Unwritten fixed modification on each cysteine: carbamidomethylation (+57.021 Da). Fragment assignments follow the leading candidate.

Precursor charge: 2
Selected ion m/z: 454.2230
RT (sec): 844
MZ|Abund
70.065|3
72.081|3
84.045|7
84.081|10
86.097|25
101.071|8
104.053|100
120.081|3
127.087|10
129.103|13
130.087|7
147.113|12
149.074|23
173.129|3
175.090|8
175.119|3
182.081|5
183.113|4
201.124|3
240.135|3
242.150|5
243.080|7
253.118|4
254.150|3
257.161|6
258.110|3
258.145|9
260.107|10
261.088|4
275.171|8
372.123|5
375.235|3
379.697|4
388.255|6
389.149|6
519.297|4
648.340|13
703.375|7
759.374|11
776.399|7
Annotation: 147.113 [y1 +K] | 275.171 [y2 +Q] | 388.255 [y3 +L] | 519.297 [y4 +M] | 648.340 [y5 +E] | 776.399 [y6 +Q] | 260.107 [b2 +MQ] | 389.149 [b3 +E] | 129.103 [y1-18] | 130.087 [y1-17] | 257.161 [y2-18] | 258.145 [y2-17] | 759.374 [y6-17] | 379.697 [y6-18(2+)] | 243.080 [b2-17] | 372.123 [b3-17] | 242.150 [int. LQ] | 258.110 [int. QE] | 261.088 [int. EM] | 84.045 [E-18 immonium] | 84.081 [K-17 immonium] | 86.097 [L/I immonium] | 101.071 [Q immonium] | 104.053 [M immonium]
Candidates, best first:
1) MQEMLQK (confidence 99%)
Mods: none; Calculated mass: 906.4303 Da; Precursor mass error: +1.3 ppm; Backbone bonds with an ion: 6 of 6; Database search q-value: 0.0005; Taxon: Mus musculus

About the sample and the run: Derived from Mus musculus. Conditions of this sample: material: brain tryptic digest; dose: 500 ng peptide injected. enzyme=trypsin. Recorded with HCD fragmentation (instrument: Q Exactive).